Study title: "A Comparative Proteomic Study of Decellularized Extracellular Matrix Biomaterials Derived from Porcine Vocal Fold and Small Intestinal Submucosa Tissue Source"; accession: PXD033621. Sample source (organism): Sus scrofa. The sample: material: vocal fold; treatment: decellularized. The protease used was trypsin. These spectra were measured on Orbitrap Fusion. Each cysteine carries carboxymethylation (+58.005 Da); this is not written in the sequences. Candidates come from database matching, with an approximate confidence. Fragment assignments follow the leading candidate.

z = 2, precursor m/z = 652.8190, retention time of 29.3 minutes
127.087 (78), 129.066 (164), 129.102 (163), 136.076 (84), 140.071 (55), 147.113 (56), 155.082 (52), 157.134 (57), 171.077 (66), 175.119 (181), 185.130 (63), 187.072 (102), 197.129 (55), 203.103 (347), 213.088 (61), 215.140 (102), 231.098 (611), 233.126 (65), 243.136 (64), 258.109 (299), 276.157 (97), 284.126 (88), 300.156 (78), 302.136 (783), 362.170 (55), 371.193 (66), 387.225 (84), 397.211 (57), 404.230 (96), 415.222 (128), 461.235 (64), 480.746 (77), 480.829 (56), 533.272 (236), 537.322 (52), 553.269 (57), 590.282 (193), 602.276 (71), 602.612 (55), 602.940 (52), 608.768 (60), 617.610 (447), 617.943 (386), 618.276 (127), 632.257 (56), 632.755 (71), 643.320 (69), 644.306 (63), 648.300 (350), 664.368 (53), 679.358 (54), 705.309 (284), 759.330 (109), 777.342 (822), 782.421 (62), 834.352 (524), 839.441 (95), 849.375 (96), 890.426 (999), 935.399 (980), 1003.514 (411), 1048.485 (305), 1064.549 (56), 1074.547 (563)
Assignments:
y(1) +R	175.12
y(3) +QT	404.23
y(4) +E	533.27
y(5) +D	648.30
y(6) +E	777.34
y(7) +L	890.43
y(8) +L	1003.51
y(9) +A	1074.55
b(2) +TE	231.10
b(3) +A	302.14
b(4) +L	415.22
y(6)-H2O	759.33
b(2)-H2O	213.09
b(3)-H2O	284.13
b(4)-H2O	397.21
a(2)	203.10
a(4)	387.23
parent-NH3 2+	644.31
internal-AL-CO	157.13
internal-AL	185.13
internal-LE-CO	215.14
internal-LE	243.14
internal-EQ	258.11
Candidate: TEALLEDEQTR
Match confidence: 0.99
Alternatives: none found
Calculated monoisotopic mass: 1303.6256 Da; Cleavages seen: 8 of 10; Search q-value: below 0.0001; Neutral mass: 1303.623 Da; Order taken from the database: T1-E2, Q9-T10